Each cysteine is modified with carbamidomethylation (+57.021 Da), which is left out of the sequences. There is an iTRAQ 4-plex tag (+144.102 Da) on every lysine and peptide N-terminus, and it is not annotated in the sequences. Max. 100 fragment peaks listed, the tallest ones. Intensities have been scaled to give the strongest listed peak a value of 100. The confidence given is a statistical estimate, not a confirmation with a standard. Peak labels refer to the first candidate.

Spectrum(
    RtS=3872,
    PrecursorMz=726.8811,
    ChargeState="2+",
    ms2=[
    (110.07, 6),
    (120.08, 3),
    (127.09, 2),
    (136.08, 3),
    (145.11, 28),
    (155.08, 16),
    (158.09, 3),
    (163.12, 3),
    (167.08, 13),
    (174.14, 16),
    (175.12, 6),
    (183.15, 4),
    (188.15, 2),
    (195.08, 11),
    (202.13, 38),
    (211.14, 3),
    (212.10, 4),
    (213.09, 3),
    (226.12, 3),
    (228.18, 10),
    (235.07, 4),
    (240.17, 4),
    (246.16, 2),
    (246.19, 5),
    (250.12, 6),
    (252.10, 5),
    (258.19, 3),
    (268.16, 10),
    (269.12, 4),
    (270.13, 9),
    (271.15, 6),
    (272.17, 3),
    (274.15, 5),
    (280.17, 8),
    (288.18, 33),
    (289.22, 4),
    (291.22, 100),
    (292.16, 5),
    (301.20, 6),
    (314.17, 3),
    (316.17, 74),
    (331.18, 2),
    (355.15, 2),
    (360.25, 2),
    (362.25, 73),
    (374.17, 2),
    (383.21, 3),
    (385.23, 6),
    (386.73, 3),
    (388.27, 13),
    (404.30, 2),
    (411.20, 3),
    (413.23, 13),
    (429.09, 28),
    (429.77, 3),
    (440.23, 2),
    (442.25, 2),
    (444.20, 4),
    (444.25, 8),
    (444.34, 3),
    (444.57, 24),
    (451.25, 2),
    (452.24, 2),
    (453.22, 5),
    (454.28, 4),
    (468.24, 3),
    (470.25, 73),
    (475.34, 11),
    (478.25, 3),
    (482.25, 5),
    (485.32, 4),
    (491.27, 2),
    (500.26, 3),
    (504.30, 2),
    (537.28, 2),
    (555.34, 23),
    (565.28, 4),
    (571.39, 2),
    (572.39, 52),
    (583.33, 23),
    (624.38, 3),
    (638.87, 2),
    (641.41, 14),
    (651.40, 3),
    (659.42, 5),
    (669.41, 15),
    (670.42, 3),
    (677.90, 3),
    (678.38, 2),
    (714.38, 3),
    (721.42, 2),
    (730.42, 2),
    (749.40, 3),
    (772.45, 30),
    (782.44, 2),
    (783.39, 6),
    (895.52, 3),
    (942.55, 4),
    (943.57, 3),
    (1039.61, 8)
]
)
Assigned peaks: y1 at 291.22, y2 at 362.25, y3 at 475.34, y4 at 572.39, b1 at 202.13, b2 at 316.17, b3 at 413.23, b4 at 470.25, b5 at 583.33, b6 at 714.38, y5-H3PO4 at 641.41, y6-H3PO4 at 772.45, y6-H3PO4²⁺ at 386.73, y8-H3PO4 at 942.55, y9-H3PO4 at 1039.61, b4-H2O at 452.24, b4-NH3 at 453.22, b7-H3PO4 at 783.39, a1 at 174.14, a2 at 288.18, a3 at 385.23, a4 at 442.25, a5 at 555.34, precursor-H3PO4²⁺ at 677.90, internal PG-CO at 127.09, internal PG at 155.08, internal PL-CO at 183.15, internal PL at 211.14, internal NP at 212.10, internal PGI at 268.16, internal NPG at 269.12, tag ion at 145.11, y8-H3PO4 iso1 at 943.57
First choice: GNPGIMS[Phospho]PLAK 0.99
PTMs: phosphorylation on S7; Chemical formula: C55[13C]6H106N15[15N]2O19PS; Error: +1.7 ppm; Matched intensity: 68%; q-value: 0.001; Protein match: AT-rich interactive domain-containing protein 5B (ARID5B, Q14865); Location: 682-692; Neutral mass: 1451.748 Da

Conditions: The sample analysed here came from Homo sapiens. Sample details: strain: HCT116; material: cells; extract: IMAC phosphopeptide enrichment; itraq mix: metastatic clone (116, 117) and non-metastatic parent clone (114, 115). The protease here was trypsin. The experiment used LTQ Orbitrap Velos as its mass spectrometer.